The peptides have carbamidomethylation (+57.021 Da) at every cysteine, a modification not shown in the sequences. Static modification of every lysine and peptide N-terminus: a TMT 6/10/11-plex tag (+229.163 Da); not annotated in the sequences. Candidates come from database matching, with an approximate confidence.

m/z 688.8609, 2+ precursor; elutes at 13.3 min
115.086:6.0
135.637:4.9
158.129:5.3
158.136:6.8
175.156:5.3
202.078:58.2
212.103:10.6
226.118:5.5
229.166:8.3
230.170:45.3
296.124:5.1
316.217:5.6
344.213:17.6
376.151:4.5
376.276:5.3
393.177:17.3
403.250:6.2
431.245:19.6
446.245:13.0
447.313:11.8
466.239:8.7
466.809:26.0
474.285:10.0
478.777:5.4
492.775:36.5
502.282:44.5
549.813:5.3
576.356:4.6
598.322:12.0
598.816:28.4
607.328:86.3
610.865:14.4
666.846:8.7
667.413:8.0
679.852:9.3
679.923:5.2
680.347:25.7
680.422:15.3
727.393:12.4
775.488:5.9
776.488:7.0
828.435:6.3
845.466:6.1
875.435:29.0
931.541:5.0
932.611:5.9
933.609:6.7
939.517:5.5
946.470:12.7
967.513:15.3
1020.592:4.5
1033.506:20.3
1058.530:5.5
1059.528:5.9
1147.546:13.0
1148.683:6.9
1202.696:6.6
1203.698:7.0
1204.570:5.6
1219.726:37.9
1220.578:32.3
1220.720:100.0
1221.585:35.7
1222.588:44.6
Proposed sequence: NSAPQTRPNY
Match confidence: 0.99
Elemental formula: C56[13C]4H94N17[15N]O19
Precursor error: +1.8 ppm
Intensity explained: 34%
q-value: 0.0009
Protein match: Prolyl-tRNA synthetase (EU348_08325, A0A411DLE5)
Cleavage: one end was not made by the enzyme
Order not shown by the fragments: P4-Q5
Fragment matches:
115.086:6.0 <n/a>
135.637:4.9 <n/a>
158.129:5.3 <n/a>
158.136:6.8 <n/a>
175.156:5.3 <n/a>
202.078:58.2 <n/a>
212.103:10.6 <n/a>
226.118:5.5 <n/a>
229.166:8.3 <n/a>
230.170:45.3 <tag ion>
296.124:5.1 <y2+>
316.217:5.6 <a1+>
344.213:17.6 <b1+>
376.151:4.5 <y3-NH3+>
376.276:5.3 <n/a>
393.177:17.3 <y3+>
403.250:6.2 <a2+>
431.245:19.6 <b2+>
446.245:13.0 <n/a>
447.313:11.8 <n/a>
466.239:8.7 <n/a>
466.809:26.0 <n/a>
474.285:10.0 <a3+>
478.777:5.4 <n/a>
492.775:36.5 <b7++>
502.282:44.5 <b3+>
549.813:5.3 <n/a>
576.356:4.6 <n/a>
598.322:12.0 <b9++>
598.816:28.4 <n/a>
607.328:86.3 <n/a>
610.865:14.4 <n/a>
666.846:8.7 <n/a>
667.413:8.0 <n/a>
679.852:9.3 <p-H2O++>
679.923:5.2 <n/a>
680.347:25.7 <p-NH3++>
680.422:15.3 <n/a>
727.393:12.4 <b5+>
775.488:5.9 <n/a>
776.488:7.0 <n/a>
828.435:6.3 <b6+>
845.466:6.1 <n/a>
875.435:29.0 <y7+>
931.541:5.0 <n/a>
932.611:5.9 <n/a>
933.609:6.7 <n/a>
939.517:5.5 <n/a>
946.470:12.7 <y8+>
967.513:15.3 <b7-NH3+>
1020.592:4.5 <n/a>
1033.506:20.3 <y9+>
1058.530:5.5 <n/a>
1059.528:5.9 <n/a>
1147.546:13.0 <n/a>
1148.683:6.9 <n/a>
1202.696:6.6 <n/a>
1203.698:7.0 <n/a>
1204.570:5.6 <n/a>
1219.726:37.9 <n/a>
1220.578:32.3 <n/a>
1220.720:100.0 <n/a>
1221.585:35.7 <n/a>
1222.588:44.6 <n/a>

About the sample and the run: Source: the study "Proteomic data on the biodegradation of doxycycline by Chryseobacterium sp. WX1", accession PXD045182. The sample analysed here came from Chryseobacterium sp. P567. The digestion used trypsin. For these measurements the instrument was Orbitrap Exploris 480 and fragmentation was done by HCD.